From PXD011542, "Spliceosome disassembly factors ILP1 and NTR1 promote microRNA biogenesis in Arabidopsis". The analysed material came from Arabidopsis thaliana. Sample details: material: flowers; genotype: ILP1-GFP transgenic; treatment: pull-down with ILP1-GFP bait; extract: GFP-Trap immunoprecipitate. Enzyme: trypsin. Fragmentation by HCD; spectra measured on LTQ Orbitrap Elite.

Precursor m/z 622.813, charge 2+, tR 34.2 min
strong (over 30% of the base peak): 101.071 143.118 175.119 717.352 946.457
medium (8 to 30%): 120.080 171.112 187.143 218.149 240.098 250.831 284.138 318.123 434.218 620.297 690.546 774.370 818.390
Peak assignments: y1 +R at 175.119, y3 +VC(cam) at 434.218, y4 +W at 620.297, y5 +P at 717.352, y6 +T at 818.390, y7 +Q at 946.457, b2 +GL at 171.112, y2-17 at 318.123, a2 at 143.118, int. PW at 284.138, immonium Q at 101.071
Sequence: GLQQTPWVC(cam)R
Confidence: 0.99
Other possibilities: none close
Modified residues: carbamidomethylation on C9
Molecular formula: C54H85N17O15S
Cleavages seen: 7 of 9
Observed mass: 1243.611 Da